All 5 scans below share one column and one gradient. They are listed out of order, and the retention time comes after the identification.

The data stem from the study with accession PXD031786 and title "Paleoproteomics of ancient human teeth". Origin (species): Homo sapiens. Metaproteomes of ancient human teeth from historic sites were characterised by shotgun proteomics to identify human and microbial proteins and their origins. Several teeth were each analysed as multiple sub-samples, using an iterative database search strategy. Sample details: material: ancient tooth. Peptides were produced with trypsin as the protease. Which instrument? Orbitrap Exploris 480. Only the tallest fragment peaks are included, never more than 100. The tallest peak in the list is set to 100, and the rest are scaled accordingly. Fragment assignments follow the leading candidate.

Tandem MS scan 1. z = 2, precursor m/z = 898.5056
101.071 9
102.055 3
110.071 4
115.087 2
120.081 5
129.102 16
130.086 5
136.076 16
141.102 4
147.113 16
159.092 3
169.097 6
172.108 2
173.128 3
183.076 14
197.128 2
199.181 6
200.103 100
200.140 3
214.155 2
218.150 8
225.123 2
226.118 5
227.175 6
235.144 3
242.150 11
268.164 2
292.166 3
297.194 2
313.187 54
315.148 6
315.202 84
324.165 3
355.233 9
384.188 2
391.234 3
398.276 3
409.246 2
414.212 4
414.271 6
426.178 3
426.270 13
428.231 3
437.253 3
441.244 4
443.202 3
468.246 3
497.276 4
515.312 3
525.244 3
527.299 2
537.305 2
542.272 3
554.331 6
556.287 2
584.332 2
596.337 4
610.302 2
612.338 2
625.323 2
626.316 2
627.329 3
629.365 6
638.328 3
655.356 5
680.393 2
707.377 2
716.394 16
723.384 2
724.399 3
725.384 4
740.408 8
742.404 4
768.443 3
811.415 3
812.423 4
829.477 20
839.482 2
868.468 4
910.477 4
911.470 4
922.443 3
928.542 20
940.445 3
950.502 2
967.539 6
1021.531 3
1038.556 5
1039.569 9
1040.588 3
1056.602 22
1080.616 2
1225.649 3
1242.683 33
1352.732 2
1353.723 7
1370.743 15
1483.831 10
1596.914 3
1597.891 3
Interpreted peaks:
mz,ion
101.071,Q immonium
129.102,y1-H2O
130.086,y1-NH3
141.102,PA-CO internal
147.113,y1
159.092,W immonium
169.097,PA internal
172.108,a2
183.076,b2-NH3
197.128,VP internal
199.181,IL-CO internal
200.103,b2
200.140,y2-H2O
214.155,QI-CO internal
218.150,y2
227.175,IL internal
242.150,QI internal
268.164,VPA internal
297.194,y3-H2O
313.187,b3
315.202,y3
355.233,QIL internal
398.276,a4
409.246,b4-NH3
414.212,WQV internal
414.271,y4
426.270,b4
428.231,LQW internal
443.202,QWQ internal
527.299,WQVL internal
537.305,b5-NH3
542.272,QWQV internal
554.331,b5
556.287,LQWQ internal
612.338,y6-NH3
629.365,y6
716.394,y7
723.384,b6-NH3
740.408,b6
829.477,y8
868.468,b7
928.542,y9
950.502,b8-NH3
967.539,b8
1039.569,y10-NH3
1056.602,y10
1080.616,b9
1225.649,y11-NH3
1242.683,y11
1352.732,y12-H2O
1353.723,y12-NH3
1370.743,y12
1483.831,y13
1596.914,y14
Peptide candidates: {"AQILQWQVLSNTVPAK": "almost certain, 99%"}
tR = 28.9 min

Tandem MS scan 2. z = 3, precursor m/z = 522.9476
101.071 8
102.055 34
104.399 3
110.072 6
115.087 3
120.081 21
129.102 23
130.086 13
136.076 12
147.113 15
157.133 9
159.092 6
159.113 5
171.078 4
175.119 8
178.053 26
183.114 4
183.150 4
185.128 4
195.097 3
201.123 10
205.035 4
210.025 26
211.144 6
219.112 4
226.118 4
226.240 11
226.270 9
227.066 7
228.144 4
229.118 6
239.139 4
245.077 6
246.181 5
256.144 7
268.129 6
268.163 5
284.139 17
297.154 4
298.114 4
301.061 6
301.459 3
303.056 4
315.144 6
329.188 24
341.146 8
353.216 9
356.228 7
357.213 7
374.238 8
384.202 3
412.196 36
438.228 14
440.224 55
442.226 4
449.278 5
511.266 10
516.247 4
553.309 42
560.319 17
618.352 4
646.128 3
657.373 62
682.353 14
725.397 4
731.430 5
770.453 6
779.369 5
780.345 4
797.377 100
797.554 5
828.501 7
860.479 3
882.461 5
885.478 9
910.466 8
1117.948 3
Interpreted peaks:
mz,ion
101.071,Q immonium
129.102,y1-H2O
130.086,y1-NH3
147.113,y1
159.092,W immonium
183.150,LP-CO internal
201.123,DL-CO internal
211.144,LP internal
228.144,b2
229.118,DL internal
245.077,Q[Deamidated]D internal
246.181,y2
256.144,PW-CO internal
284.139,PW internal
315.144,WQ internal
329.188,y5²⁺
356.228,y3-H2O
357.213,y3-NH3
374.238,y3
412.196,PWQ internal
440.224,b4
511.266,PWQV internal
553.309,b5
560.319,y4
657.373,y5
682.353,b6
770.453,y6
779.369,b7-H2O
780.345,b7-NH3
797.377,b7
882.461,a8
885.478,y7
910.466,b8
Peptide candidates: {"RAPDLQ[Deamidated]DLPWQVK": "almost certain, 99%"}
tR = 26.5 min

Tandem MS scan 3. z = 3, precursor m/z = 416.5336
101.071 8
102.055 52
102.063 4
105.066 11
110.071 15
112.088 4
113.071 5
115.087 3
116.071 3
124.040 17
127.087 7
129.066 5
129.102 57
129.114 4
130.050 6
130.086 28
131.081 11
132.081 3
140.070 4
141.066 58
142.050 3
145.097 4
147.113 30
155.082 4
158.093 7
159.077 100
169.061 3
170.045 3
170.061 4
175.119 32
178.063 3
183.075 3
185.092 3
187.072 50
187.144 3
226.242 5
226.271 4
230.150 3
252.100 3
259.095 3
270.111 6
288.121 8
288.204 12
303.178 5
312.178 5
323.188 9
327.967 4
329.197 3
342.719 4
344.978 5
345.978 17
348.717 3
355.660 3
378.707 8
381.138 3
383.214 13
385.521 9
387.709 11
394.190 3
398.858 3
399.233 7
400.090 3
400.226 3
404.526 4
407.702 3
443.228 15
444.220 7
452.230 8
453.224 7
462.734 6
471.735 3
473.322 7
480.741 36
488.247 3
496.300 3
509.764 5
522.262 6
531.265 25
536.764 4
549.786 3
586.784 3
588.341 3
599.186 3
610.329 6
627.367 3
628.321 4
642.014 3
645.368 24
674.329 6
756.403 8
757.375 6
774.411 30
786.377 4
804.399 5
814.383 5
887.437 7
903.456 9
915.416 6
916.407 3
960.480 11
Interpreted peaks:
mz,ion
102.055,E immonium
112.088,R-NH3 immonium
129.102,y1-H2O
129.114,R immonium
130.086,y1-NH3
147.113,y1
159.077,a2
169.061,b2-H2O
187.072,b2
259.095,EQ[Deamidated] internal
270.111,b3-H2O
288.121,b3
323.188,y6²⁺
378.707,y7-H2O²⁺
387.709,y7²⁺
443.228,y8-H2O²⁺
452.230,y8²⁺
471.735,y9-H2O²⁺
473.322,y4
480.741,y9²⁺
522.262,y10-H2O²⁺
531.265,y10²⁺
586.784,y11-H2O²⁺
645.368,y6
756.403,y7-H2O
774.411,y7
903.456,y8
960.480,y9
Peptide candidates: {"GETGEQ[Deamidated]GDRGIK": "almost certain, 99%"}
tR = 6.2 min

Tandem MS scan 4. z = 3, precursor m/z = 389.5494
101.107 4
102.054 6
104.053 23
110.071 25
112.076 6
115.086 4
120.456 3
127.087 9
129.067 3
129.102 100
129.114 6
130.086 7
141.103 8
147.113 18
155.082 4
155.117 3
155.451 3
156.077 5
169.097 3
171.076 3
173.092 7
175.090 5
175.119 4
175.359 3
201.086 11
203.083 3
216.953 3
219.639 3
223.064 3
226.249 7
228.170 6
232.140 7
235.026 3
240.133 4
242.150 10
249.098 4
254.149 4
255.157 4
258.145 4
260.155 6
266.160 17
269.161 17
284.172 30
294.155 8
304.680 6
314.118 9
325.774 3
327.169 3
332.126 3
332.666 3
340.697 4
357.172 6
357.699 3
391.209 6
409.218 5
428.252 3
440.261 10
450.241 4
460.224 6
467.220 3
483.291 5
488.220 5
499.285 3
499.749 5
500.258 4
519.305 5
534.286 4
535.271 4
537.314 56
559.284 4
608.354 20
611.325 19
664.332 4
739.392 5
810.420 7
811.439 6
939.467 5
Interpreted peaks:
mz,ion
101.107,K immonium
102.054,E immonium
104.053,M immonium
110.071,H immonium
129.102,y1-H2O
130.086,y1-NH3
147.113,y1
228.170,b2
266.160,y2-H2O
269.161,y4²⁺
284.172,y2
304.680,y5²⁺
314.118,EAM-H2O internal
332.126,EAM internal
391.209,PK[Formyl]H internal
428.252,b4
440.261,y3
460.224,KEAM internal
519.305,y4-H2O
534.286,y9²⁺
537.314,y4
608.354,y5
739.392,y6
939.467,y8
Peptide candidates: {"VKEAMAPK[Formyl]HK": "highly likely, 90%"}
tR = 5.4 min

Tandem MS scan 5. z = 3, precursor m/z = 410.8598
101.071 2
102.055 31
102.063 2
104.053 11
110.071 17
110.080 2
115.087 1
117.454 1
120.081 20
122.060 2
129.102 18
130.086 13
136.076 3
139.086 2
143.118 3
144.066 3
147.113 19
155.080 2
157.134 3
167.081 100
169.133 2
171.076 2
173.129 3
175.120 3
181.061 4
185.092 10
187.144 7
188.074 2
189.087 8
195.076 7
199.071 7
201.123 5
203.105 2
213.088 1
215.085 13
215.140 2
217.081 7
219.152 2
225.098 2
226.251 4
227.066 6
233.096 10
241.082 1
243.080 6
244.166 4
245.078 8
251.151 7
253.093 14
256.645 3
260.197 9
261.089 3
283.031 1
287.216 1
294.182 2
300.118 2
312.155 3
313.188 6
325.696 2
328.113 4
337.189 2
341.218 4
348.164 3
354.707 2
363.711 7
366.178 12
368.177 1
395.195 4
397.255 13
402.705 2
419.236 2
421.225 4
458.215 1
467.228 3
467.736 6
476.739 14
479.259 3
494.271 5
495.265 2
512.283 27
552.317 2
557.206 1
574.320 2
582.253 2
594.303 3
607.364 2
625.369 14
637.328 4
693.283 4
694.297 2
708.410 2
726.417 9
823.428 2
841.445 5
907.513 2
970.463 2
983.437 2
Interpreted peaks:
mz,ion
102.055,a1
104.053,M immonium
110.071,H immonium
129.102,y1-H2O
130.086,y1-NH3
147.113,y1
233.096,a2
243.080,b2-H2O
256.645,y4²⁺
260.197,y2
261.089,b2
313.188,y5²⁺
354.707,y6-H2O²⁺
363.711,y6²⁺
366.178,LN[Deamidated]H internal
397.255,y3
421.225,y7²⁺
467.228,TLN[Deamidated]H internal
476.739,y8-H2O²⁺
479.259,LN[Deamidated]HL internal
494.271,y4-H2O
495.265,y4-NH3
512.283,y4
625.369,y5
708.410,y6-H2O
726.417,y6
823.428,y7-H2O
841.445,y7
Peptide candidates: {"EMEDTLN[Deamidated]HLK": "almost certain, 99%"}
tR = 16.8 min